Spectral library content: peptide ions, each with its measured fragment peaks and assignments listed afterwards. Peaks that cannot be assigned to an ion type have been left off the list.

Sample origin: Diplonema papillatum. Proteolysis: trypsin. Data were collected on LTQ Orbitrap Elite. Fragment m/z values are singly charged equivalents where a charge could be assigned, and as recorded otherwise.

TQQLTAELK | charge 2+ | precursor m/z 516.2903
129.103 2 y1-H2O+
130.087 1 y1-NH3+
147.114 3 y1+
230.115 6 b2+
772.384 2 b7+
802.470 16 y7+
885.474 2 b8+
930.530 2 y8+
1031.579 100 precursor+
Confidence in the match: 0.99